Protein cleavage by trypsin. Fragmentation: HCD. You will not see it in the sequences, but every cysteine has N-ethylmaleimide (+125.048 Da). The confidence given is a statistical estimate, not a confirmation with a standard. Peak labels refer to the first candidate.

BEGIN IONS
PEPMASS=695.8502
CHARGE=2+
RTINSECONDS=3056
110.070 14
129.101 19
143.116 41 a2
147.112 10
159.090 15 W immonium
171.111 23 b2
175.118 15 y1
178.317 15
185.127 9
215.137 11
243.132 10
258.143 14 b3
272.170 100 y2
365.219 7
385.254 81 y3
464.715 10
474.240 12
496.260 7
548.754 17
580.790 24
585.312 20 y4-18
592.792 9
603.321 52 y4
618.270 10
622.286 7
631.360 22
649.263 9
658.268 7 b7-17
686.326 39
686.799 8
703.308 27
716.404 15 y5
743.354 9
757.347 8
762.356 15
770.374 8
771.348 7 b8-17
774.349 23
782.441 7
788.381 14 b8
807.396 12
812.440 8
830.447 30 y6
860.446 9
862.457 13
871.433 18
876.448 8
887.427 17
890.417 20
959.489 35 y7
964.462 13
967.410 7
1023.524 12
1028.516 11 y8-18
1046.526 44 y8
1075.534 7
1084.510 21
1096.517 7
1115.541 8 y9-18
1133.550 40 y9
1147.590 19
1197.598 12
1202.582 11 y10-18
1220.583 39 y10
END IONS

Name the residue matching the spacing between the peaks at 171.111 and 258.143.
A gap of 87.032 fits serine (S), residue mass 87.032.

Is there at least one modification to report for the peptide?
Yes, specifically dioxidation on W9.

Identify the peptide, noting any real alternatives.
GLSSSENIW(+31.99)LPR
Posterior probability: 0.90
Other candidates: nothing close

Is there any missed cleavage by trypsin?
There are none.